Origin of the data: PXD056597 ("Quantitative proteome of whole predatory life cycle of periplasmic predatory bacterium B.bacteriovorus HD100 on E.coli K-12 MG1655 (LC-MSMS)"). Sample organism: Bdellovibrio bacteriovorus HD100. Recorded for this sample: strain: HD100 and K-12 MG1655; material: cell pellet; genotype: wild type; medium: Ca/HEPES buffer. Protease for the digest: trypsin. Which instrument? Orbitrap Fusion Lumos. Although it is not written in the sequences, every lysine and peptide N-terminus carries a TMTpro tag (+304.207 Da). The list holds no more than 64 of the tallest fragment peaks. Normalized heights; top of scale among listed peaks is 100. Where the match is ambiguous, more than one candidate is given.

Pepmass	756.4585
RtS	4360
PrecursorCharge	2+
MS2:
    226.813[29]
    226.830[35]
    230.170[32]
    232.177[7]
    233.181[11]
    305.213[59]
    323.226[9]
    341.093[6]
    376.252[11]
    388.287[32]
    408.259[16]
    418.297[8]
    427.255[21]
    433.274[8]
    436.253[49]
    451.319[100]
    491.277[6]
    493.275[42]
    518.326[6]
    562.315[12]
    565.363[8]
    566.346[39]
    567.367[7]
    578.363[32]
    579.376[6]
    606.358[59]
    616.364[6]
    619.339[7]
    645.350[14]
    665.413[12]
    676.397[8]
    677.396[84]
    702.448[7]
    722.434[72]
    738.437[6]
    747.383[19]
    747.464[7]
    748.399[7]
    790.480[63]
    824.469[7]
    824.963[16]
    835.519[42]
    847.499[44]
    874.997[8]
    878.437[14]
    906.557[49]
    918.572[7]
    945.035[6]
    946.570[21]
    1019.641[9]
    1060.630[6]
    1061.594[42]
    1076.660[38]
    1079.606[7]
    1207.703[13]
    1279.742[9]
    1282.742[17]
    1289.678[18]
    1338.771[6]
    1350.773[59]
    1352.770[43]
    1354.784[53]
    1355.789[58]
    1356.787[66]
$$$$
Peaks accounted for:
- 451.319: y1 +K
- 566.346: y2 +D
- 665.413: y3 +V
- 722.434: y4 +G
- 835.519: y5 +L
- 906.557: y6 +A
- 1019.641: y7 +I
- 1076.660: y8 +G
- 436.253: b1 +M
- 493.275: b2 +G
- 606.358: b3 +I
- 677.396: b4 +A
- 790.480: b5 +L
- 847.499: b6 +G
- 946.570: b7 +V
- 1061.594: b8 +D
- 408.259: a1
- 578.363: a3
- 918.572: a7
- 305.213: intact tag
First choice: MGIALGVDK, 0.99
Explained intensity: 54%; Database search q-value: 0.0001; Protein match: Penicillin-binding protein (Bd2460, Q6MKD9); Position in protein: 402-410; Species: Bdellovibrio bacteriovorus; Order taken from the database: none